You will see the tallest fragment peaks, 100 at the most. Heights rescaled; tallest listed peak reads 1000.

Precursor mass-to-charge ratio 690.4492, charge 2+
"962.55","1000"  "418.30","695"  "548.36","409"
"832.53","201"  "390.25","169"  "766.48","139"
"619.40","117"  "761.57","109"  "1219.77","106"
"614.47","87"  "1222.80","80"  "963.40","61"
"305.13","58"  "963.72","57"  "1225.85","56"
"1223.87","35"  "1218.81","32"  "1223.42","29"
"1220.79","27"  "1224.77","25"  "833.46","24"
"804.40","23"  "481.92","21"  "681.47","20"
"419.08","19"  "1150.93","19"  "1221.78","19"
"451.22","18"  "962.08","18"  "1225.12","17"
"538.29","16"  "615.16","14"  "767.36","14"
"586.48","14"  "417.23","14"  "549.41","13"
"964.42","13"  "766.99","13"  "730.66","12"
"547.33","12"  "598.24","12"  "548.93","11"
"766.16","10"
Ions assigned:
- 418.30: b1
- 832.53: b5
- 766.48: y4
- 619.40: y3
Matches:
1. [TMTpro]-LPVFAPK[TMTpro]	0.99
Modifications: a TMTpro tag on the N-terminus and a TMTpro tag on K7
Calculated monoisotopic mass: 1378.8834 Da
Bond coverage: 4 of 6
From protein: Lipoprotein (KY5_4690c, A0A291QDR2)
Organism: Streptomyces formicae
Neutral mass: 1378.884 Da
Order not shown by the fragments: P2-V3, P6-K7

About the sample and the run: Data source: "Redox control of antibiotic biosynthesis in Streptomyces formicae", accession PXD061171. Organism: Streptomyces formicae. Conditions of this sample: material: whole-cell biomass; medium: SFM agar; time: 5 days growth. Digestion enzyme: trypsin. Instrument: Orbitrap Eclipse (fragmentation by CID).